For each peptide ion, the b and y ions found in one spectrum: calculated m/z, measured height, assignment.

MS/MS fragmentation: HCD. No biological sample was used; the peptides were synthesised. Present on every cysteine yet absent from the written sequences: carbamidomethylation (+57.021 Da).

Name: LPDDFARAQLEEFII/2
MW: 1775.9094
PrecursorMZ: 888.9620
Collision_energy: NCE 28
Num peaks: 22
132.102 2 y1
211.144 4 b2
245.186 19 y2
326.171 3 b3
392.254 3 y3
441.198 5 b4
507.754 4 b9(2+)
564.296 5 b10(2+)
588.266 2 b5
628.817 16 b11(2+)
659.304 3 b6
693.338 100 b12(2+)
766.873 57 b13(2+)
815.405 5 b7
823.415 12 b14(2+)
832.420 2 y14(2+)
1014.500 14 b9
1118.620 4 y9
1127.584 9 b10
1256.627 10 b11
1385.670 20 b12
1532.738 15 b13

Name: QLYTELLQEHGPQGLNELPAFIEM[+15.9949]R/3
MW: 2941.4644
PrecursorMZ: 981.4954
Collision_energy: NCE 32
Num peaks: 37
175.119 8 y1
242.150 31 b2
322.154 10 y2
405.213 16 b3
440.223 19 y7(2+)
451.197 8 y3
496.765 2 y8(2+)
506.261 3 b4
564.281 8 y4
635.304 3 b5
711.349 11 y5
748.388 3 b6
782.387 8 y6
815.917 3 y14(2+)
844.427 6 y15(2+)
879.439 100 y7
911.460 2 b16(2+)
912.957 10 y16(2+)
977.478 3 y17(2+)
992.523 14 y8
1032.523 3 b18(2+)
1041.507 4 y18(2+)
1098.049 7 y19(2+)
1121.566 7 y9
1154.591 8 y20(2+)
1219.113 4 y21(2+)
1235.609 12 y10
1255.632 2 b10
1269.636 11 y22(2+)
1311.166 3 b23(2+)
1312.653 1 b11
1351.168 15 y23(2+)
1405.714 5 y12
1407.710 1 y24(2+)
1630.826 3 y14
1687.847 6 y15
1824.906 2 y16

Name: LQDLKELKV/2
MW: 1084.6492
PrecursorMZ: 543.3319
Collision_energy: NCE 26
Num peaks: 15
118.086 8 y1
242.150 60 b2
246.181 21 y2
357.177 24 b3
359.265 18 y3
422.761 4 y7(2+)
470.261 4 b4
484.792 40 b8(2+)
486.790 34 y8(2+)
488.308 7 y4
616.403 15 y5
729.487 17 y6
840.483 46 b7
844.514 100 y7
972.572 10 y8

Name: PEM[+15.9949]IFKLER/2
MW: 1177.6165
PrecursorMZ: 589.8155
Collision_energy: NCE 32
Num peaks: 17
175.119 47 y1
227.103 72 b2
304.162 16 y2
346.708 5 y5(2+)
374.138 70 b3
403.250 4 y6(2+)
417.246 30 y3
476.768 48 y7(2+)
487.222 15 b4
541.289 31 y8(2+)
545.341 47 y4
634.291 6 b5
692.409 100 y5
805.493 60 y6
952.528 32 y7
1004.512 4 b8
1081.571 23 y8

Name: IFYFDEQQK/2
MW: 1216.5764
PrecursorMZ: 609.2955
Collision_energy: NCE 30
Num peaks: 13
147.113 3 y1
261.160 51 b2
275.171 6 y2
397.688 1 y6(2+)
403.230 7 y3
424.223 6 b3
479.219 5 y7(2+)
532.273 12 y4
552.753 2 y8(2+)
647.299 27 y5
794.368 51 y6
957.431 100 y7
1104.500 23 y8

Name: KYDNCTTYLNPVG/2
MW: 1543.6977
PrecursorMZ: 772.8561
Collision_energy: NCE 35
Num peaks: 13
175.108 11 y2
272.160 100 y3
292.166 2 b2
386.203 8 y4
407.193 6 b3
521.235 4 b4
681.266 6 b5
685.806 4 b11(2+)
782.314 7 b6
883.361 21 b7
1046.425 35 b8
1159.509 17 b9
1273.552 22 b10

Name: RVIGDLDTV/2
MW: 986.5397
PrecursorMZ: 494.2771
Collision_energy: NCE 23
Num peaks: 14
118.086 24 y1
219.134 36 y2
256.177 4 b2
327.700 2 b6(2+)
334.161 3 y3
369.261 10 b3
385.214 11 b7(2+)
426.282 2 b4
435.738 27 b8(2+)
541.309 23 b5
654.393 27 b6
732.377 2 y7
769.420 100 b7
870.468 54 b8

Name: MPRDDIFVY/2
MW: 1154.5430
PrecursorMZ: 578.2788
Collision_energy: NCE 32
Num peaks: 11
182.081 32 y1
281.150 13 y2
308.131 3 b5(2+)
364.673 1 b6(2+)
385.202 1 b3
500.229 2 b4
615.255 30 b5
728.340 48 b6
875.408 100 b7
974.476 21 b8
1024.510 2 y8

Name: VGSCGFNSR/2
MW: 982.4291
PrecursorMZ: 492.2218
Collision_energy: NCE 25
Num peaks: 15
157.097 32 b2
175.119 2 y1
244.129 18 b3
262.151 8 y2
370.661 35 y6(2+)
376.194 18 y3
404.160 8 b4
414.177 65 y7(2+)
442.688 25 y8(2+)
523.262 20 y4
580.284 100 y5
740.314 43 y6
809.325 2 b8
827.346 40 y7
884.368 83 y8

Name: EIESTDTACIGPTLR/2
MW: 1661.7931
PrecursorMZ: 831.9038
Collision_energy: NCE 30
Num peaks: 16
175.119 12 y1
243.134 26 b2
288.203 2 y2
372.177 9 b3
459.209 2 b4
486.303 29 y4
543.325 100 y5
560.256 1 b5
656.409 29 y6
816.440 60 y7
887.477 44 y8
988.524 46 y9
1103.551 57 y10
1204.599 35 y11
1291.631 56 y12
1420.674 36 y13

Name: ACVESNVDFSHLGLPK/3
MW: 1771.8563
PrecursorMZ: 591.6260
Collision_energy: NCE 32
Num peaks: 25
147.113 8 y1
232.075 100 b2
244.166 72 y2
331.143 11 b3
357.250 4 y3
376.227 2 y7(2+)
414.271 16 y4
449.761 8 y8(2+)
460.186 4 b4
507.274 8 y9(2+)
527.355 14 y5
556.809 9 y10(2+)
613.830 14 y11(2+)
657.346 37 y12(2+)
664.414 13 y6
721.867 42 y13(2+)
751.446 23 y7
760.329 2 b7
771.402 40 y14(2+)
898.515 25 y8
1013.541 72 y9
1112.610 16 y10
1226.653 7 y11
1313.685 15 y12
1442.727 2 y13

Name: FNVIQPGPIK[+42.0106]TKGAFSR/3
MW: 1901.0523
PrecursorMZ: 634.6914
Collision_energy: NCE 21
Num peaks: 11
262.119 22 b2
333.190 1 y6(2+)
361.187 25 b3
474.271 10 b4
573.835 1 y10(2+)
602.330 14 b5
650.872 100 y12(2+)
714.902 27 y13(2+)
771.444 34 y14(2+)
820.962 14 b15(2+)
877.999 2 y16(2+)

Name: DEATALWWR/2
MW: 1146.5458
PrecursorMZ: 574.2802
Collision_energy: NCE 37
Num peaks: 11
175.119 46 y1
245.077 100 b2
316.114 16 b3
361.198 24 y2
417.162 3 b4
488.199 1 b5
547.278 46 y3
660.362 42 y4
731.399 52 y5
832.446 50 y6
903.484 51 y7

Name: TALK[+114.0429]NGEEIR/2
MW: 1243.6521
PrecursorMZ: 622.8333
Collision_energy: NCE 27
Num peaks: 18
173.092 28 b2
175.119 11 y1
286.176 9 b3
288.203 16 y2
417.246 8 y3
480.249 27 y7(2+)
528.314 19 b4
536.791 100 y8(2+)
546.288 5 y4
572.309 14 y9(2+)
603.310 34 y5
642.357 7 b5
717.353 90 y6
828.421 2 b7
957.464 5 b8
959.490 56 y7
1070.548 5 b9
1072.575 26 y8